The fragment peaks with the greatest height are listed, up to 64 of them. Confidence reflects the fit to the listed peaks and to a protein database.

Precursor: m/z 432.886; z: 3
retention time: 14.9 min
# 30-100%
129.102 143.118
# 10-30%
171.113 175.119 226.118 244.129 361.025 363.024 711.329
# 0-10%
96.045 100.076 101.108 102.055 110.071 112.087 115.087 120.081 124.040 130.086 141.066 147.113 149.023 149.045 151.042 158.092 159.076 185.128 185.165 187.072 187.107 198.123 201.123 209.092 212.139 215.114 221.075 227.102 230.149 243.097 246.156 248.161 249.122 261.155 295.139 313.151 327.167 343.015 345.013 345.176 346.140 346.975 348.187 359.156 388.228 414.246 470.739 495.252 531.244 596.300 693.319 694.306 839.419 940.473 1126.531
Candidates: {"AVGETKDTFSNK": "very strong"}
Modifications: none | Theoretical neutral mass: 1295.6357 Da | Share of listed intensity explained: 68% | Bonds covered: 9 of 11
Marked peaks:
a2 143.118
y1-H2O 129.102
b2 171.113
y6 711.329
y2-NH3 244.129
y1 147.113
internal-TK 230.149
y1-NH3 130.086
internal-GE 187.072
Imm-F 120.081
y5 596.300
y3 348.187
internal-GE-CO 159.076
y2 261.155
y8²⁺ 470.739
internal-TK-H2O 212.139
y10 1126.531
Imm-E 102.055
y8 940.473
y4 495.252
y6-NH3 694.306
internal-TKD 345.176
internal-TKD-H2O 327.167
Imm-K 101.108
y6-H2O 693.319
y7 839.419
internal-TF 249.122

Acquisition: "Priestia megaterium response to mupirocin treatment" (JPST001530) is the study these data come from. The sample material stems from Priestia megaterium NBRC 15308 = ATCC 14581. Sample conditions: strain: NBRC 15308 (ATCC 14581). Proteins were digested with trypsin. Data acquired on Q Exactive.